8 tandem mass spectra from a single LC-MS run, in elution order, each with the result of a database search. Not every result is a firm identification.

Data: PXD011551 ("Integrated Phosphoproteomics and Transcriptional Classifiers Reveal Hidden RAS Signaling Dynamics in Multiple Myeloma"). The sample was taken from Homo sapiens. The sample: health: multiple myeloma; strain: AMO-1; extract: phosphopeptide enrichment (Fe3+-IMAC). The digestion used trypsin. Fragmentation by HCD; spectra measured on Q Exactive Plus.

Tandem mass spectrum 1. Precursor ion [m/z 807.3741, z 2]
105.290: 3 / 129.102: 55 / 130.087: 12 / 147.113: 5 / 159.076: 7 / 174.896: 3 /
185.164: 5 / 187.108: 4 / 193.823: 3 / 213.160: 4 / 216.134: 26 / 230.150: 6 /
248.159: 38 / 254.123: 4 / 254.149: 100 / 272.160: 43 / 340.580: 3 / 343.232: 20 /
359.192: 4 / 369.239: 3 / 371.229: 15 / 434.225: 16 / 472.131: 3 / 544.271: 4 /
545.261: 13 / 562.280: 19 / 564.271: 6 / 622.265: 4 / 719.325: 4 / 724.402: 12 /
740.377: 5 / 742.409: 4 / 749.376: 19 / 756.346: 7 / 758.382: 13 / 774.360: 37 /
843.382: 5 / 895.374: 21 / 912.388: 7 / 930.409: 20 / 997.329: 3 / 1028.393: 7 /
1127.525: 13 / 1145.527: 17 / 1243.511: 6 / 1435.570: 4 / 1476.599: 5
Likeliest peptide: ASLVSKSS[+79.9663]PDQGETK, fairly confident or ASLVSKS[+79.9663]SPDQGETK, doubtful
Measured neutral mass: 1612.734 Da
Assigned peaks (top candidate): y1 = 147.113 | y2 = 248.159 | y4 = 434.225 | y5 = 562.280 | y7 = 774.360 | y9 = 1028.393 | y11 = 1243.511 | y11^2 = 622.265 | b2 = 159.076 | b3 = 272.160 | b4 = 371.229 | y1-18 = 129.102 | y1-17 = 130.087 | y2-18 = 230.150 | y3-18 = 359.192 | y5-18 = 544.271 | y5-17 = 545.261 | y7-18 = 756.346 | y8-98 = 843.382 | y9-98 = 930.409 | y11-98 = 1145.527 | y13-18^2 = 719.325 | b3-18 = 254.149 | b8-98 = 742.409 | a4 = 343.232 | precursor-98^2 = 758.382 | LV-28 internal = 185.164 | VS internal = 187.108 | LV internal = 213.160 | SK internal = 216.134

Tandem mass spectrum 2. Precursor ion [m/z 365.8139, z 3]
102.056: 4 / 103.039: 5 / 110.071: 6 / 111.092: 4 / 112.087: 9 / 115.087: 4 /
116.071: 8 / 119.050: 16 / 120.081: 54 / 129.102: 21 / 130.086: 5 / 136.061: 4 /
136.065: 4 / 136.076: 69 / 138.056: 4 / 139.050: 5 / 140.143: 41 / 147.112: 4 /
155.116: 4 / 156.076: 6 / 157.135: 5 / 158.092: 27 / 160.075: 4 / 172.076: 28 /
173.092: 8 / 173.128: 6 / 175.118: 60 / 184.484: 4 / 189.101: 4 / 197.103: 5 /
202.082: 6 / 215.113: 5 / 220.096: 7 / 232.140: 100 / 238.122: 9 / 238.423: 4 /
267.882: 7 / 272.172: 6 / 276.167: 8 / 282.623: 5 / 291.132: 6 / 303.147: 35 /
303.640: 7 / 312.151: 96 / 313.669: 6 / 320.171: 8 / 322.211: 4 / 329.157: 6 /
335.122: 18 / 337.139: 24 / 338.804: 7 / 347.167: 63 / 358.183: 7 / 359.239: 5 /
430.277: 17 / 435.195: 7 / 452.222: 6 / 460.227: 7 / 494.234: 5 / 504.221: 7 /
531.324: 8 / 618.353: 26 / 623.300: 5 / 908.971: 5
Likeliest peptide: YRDS[+79.9663]FDGR, confident
Protein's organism: Homo sapiens; Measured neutral mass: 1094.420 Da
Assigned peaks: y1 = 175.118 | y2 = 232.140 | y3 = 347.167 | y4 = 494.234 | b2 = 320.171 | b3 = 435.195 | y1-17 = 158.092 | y2-17 = 215.113 | y3-18 = 329.157 | b2-17 = 303.147 | b4-98 = 504.221 | imm R-17 = 112.087 | imm F = 120.081 | imm Y = 136.076

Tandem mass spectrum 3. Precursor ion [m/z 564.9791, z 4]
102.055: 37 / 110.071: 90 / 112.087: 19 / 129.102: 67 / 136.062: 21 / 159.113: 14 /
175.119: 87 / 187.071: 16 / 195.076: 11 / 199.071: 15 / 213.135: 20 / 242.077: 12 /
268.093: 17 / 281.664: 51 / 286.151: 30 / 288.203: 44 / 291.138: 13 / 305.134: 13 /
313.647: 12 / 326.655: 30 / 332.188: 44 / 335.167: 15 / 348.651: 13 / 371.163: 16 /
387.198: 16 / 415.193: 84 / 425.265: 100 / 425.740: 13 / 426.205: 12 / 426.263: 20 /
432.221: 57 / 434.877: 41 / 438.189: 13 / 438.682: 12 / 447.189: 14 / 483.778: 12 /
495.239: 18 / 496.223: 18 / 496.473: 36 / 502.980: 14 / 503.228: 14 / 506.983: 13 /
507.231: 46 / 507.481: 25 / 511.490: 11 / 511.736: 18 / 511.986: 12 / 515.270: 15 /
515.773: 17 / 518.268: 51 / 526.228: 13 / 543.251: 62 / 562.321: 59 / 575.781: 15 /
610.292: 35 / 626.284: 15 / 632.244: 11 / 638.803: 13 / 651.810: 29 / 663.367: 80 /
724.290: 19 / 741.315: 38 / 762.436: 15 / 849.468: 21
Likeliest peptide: REEQT[+79.9663]DTS[+79.9663]DGESVTHHIR, fairly confident
Protein's organism: Homo sapiens; Measured neutral mass: 2255.887 Da
Assigned peaks: y1 = 175.119 | y2 = 288.203 | y3 = 425.265 | y3^2 = 213.135 | y4 = 562.321 | y4^2 = 281.664 | y5 = 663.367 | y5^2 = 332.188 | y6 = 762.436 | y7 = 849.468 | y9^2 = 518.268 | y10^2 = 575.781 | b2 = 286.151 | b3 = 415.193 | b4 = 543.251 | y11-98^2 = 610.292 | b4-17 = 526.228 | b5-98 = 626.284 | b5-98^2 = 313.647 | b6-98 = 741.315 | b6-98^2 = 371.163 | a3 = 387.198 | GE internal = 187.071 | imm E = 102.055 | imm H = 110.071 | imm R-17 = 112.087

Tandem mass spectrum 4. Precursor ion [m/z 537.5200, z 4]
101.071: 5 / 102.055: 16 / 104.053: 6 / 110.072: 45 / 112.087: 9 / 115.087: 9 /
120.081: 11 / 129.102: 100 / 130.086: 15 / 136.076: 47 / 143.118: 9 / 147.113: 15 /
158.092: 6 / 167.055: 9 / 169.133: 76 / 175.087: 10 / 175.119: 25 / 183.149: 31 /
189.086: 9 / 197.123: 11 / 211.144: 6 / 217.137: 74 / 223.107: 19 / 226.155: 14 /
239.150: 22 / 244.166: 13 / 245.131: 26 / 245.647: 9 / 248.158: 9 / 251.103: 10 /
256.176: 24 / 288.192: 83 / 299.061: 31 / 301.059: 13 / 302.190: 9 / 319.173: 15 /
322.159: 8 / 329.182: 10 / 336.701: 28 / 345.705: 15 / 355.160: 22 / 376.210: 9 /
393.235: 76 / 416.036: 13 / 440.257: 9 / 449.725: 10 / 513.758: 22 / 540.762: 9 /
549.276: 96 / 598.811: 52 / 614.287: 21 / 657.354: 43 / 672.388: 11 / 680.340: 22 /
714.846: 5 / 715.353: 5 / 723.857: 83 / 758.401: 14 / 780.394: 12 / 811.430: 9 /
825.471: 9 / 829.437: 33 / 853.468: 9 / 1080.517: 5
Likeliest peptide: VRHPLSYVAQRQPS[+79.9663]ESGR, confident
Protein's organism: Homo sapiens; Measured neutral mass: 2146.051 Da
Assigned peaks: y1 = 175.119 | y3 = 319.173 | b2 = 256.176 | b3 = 393.235 | b3^2 = 197.123 | b4^2 = 245.647 | b5^2 = 302.190 | b6^2 = 345.705 | b7 = 853.468 | y1-17 = 158.092 | y6-98 = 614.287 | y8-98^2 = 449.725 | y9-98^2 = 513.758 | y10-98^2 = 549.276 | y11-98^2 = 598.811 | y12-98^2 = 680.340 | y13-98^2 = 723.857 | y14-98^2 = 780.394 | b2-17 = 239.150 | b3-17 = 376.210 | b6-18 = 672.388 | b6-18^2 = 336.701 | a7 = 825.471 | PL-28 internal = 183.149 | PL internal = 211.144 | SY-28 internal = 223.107 | SY internal = 251.103 | imm Q = 101.071 | imm E = 102.055 | imm H = 110.072 | imm R-17 = 112.087 | imm Y = 136.076

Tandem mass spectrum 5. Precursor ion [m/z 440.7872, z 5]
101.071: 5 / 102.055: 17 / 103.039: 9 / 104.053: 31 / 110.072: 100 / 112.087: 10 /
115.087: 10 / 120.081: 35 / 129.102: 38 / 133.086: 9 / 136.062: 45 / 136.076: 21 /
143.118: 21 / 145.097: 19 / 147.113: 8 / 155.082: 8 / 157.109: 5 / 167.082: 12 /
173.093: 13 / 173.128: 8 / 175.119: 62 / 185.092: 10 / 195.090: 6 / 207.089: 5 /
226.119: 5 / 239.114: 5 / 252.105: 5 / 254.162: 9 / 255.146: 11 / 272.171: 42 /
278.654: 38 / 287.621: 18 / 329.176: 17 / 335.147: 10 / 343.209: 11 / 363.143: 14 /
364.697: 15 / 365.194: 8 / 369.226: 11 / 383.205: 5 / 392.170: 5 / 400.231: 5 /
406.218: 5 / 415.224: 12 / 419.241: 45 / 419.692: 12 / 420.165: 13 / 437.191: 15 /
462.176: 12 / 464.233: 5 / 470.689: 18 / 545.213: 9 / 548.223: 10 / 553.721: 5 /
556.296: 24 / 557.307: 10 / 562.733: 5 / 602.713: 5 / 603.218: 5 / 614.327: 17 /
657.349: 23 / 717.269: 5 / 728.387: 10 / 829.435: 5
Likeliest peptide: ENHGQADHS[+79.9663]PSMTATHFPR, leaning or ENHGQADHSPS[+79.9663]MTATHFPR, doubtful
Measured neutral mass: 2198.900 Da
Assigned peaks (top candidate): y1 = 175.119 | y2 = 272.171 | y3 = 419.241 | y4 = 556.296 | y4^2 = 278.654 | y5 = 657.349 | y5^2 = 329.176 | y6 = 728.387 | y6^2 = 364.697 | y7 = 829.435 | y7^2 = 415.224 | y17^5 = 392.170 | y1-18 = 157.109 | y2-18 = 254.162 | y2-17 = 255.146 | y7-18^2 = 406.218 | b3-18 = 363.143 | b4-18 = 420.165 | b5-18 = 548.223 | a1 = 102.055 | precursor-18^5 = 437.191 | TA-28 internal = 145.097 | TA-18 internal = 155.082 | PS-18 internal = 167.082 | TA internal = 173.093 | PS internal = 185.092 | TH internal = 239.114 | imm Q = 101.071 | imm M = 104.053 | imm H = 110.072 | imm R-17 = 112.087 | imm F = 120.081

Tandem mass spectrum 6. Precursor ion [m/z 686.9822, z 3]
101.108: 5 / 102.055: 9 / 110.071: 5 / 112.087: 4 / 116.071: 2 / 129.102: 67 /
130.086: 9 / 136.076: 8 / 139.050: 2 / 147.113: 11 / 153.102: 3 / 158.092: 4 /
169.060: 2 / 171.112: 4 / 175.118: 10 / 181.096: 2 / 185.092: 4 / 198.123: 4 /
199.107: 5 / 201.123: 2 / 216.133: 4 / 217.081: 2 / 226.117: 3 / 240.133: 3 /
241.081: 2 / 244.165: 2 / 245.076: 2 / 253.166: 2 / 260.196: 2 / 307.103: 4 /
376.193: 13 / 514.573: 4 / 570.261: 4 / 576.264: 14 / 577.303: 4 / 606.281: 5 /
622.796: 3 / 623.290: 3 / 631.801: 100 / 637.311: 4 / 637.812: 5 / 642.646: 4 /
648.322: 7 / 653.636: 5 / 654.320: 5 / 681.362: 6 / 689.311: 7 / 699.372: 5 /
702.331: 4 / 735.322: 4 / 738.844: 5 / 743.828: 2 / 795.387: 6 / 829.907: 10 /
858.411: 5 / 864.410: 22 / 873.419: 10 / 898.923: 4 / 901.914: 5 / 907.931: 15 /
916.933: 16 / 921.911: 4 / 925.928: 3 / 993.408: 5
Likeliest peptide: KSSS[+79.9663]LVDIREEETEGGSR, leaning or KSS[+79.9663]SLVDIREEETEGGSR, doubtful
Protein's organism: Homo sapiens; Measured neutral mass: 2057.925 Da
Assigned peaks (top candidate): y1 = 175.118 | y4 = 376.193 | y6 = 606.281 | y7 = 735.322 | y9 = 993.408 | y11^2 = 631.801 | y12^2 = 689.311 | y13^2 = 738.844 | y14^2 = 795.387 | b2 = 216.133 | y1-17 = 158.092 | y11-18^2 = 622.796 | y11-17^2 = 623.290 | y15-98^2 = 829.907 | y16-98^2 = 873.419 | y17-98^2 = 916.933 | b2-18 = 198.123 | b2-17 = 199.107 | b7-98 = 699.372 | a1 = 101.108 | precursor-98^3 = 654.320 | imm E = 102.055 | imm R-17 = 112.087

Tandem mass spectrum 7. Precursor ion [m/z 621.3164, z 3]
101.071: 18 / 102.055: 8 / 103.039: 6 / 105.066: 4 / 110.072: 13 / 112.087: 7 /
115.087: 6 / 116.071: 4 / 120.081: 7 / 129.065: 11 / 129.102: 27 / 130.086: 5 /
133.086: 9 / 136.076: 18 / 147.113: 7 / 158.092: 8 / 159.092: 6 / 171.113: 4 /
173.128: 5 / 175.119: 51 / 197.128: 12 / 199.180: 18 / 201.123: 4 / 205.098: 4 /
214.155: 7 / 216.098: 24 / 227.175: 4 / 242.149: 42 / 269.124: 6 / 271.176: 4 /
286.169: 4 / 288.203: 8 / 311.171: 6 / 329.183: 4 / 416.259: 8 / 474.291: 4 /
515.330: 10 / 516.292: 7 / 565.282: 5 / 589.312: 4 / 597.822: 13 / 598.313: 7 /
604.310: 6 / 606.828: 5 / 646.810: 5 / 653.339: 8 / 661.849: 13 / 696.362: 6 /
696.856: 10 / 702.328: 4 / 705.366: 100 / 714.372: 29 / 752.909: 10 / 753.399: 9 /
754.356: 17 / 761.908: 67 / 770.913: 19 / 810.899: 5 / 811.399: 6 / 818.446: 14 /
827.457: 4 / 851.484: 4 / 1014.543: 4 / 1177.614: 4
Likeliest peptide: GAIISQYYNRT[+79.9663]VQLR, confident
Protein's organism: Homo sapiens; Measured neutral mass: 1860.927 Da
Assigned peaks: y1 = 175.119 | y2 = 288.203 | y3 = 416.259 | y4 = 515.330 | y8^2 = 565.282 | y9^2 = 646.810 | y11^2 = 754.356 | y12^2 = 810.899 | b2 = 129.065 | b3 = 242.149 | y1-17 = 158.092 | y2-17 = 271.176 | y8-98^2 = 516.292 | y9-98^2 = 597.822 | y10-98^2 = 661.849 | y10-17^2 = 702.328 | y11-98^2 = 705.366 | y12-98^2 = 761.908 | y13-98^2 = 818.446 | a2 = 101.071 | a3 = 214.155 | IS-28 internal = 173.128 | II-28 internal = 199.180 | IS internal = 201.123 | SQ internal = 216.098 | II internal = 227.175 | ISQ-18 internal = 311.171 | ISQ internal = 329.183 | imm R-17 = 112.087 | imm Y = 136.076 | y12^2 13C = 811.399

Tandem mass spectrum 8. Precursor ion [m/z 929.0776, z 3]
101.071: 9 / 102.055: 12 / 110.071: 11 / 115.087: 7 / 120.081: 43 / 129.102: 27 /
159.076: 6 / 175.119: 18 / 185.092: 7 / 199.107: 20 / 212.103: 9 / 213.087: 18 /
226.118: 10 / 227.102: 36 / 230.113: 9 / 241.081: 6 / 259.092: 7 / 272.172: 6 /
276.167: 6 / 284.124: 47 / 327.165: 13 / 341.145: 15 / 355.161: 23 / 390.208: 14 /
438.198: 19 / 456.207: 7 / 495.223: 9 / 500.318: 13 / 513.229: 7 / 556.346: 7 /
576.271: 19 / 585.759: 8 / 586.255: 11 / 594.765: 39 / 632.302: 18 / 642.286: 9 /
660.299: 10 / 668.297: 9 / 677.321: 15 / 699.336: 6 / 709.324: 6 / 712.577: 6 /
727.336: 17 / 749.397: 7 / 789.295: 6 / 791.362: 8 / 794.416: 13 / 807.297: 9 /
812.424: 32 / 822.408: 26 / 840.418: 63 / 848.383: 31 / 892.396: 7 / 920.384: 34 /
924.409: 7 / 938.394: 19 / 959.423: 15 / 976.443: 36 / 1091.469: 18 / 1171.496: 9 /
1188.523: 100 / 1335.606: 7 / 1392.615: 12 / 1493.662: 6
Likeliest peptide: EDS[+79.9663]RGSLIPEGATGFPDQGNTGENTR, tentative or EDSRGS[+79.9663]LIPEGATGFPDQGNTGENTR, tentative
Protein's organism: Homo sapiens; Measured neutral mass: 2784.211 Da
Assigned peaks (top candidate): y1 = 175.119 | y2 = 276.167 | y3 = 390.208 | y5 = 576.271 | y6 = 677.321 | y7 = 791.362 | y8 = 848.383 | y9 = 976.443 | y10 = 1091.469 | y11 = 1188.523 | y11^2 = 594.765 | y12^2 = 668.297 | y13 = 1392.615 | y14 = 1493.662 | y18^2 = 924.409 | b8 = 938.394 | y6-17 = 660.299 | y9-17 = 959.423 | y11-17 = 1171.496 | y11-18^2 = 585.759 | y11-17^2 = 586.255 | b7-98 = 727.336 | b7-18 = 807.297 | b8-98 = 840.418 | b8-18 = 920.384 | a1 = 102.055 | TG internal = 159.076 | PD-28 internal = 185.092 | PE-28 internal = 199.107 | GAT-18 internal = 212.103 | PD internal = 213.087 | PE internal = 227.102 | GAT internal = 230.113 | PEG internal = 284.124 | PDQ internal = 341.145 | PEGA internal = 355.161 | PEGAT internal = 456.207 | PEGATG internal = 513.229 | imm Q = 101.071 | imm F = 120.081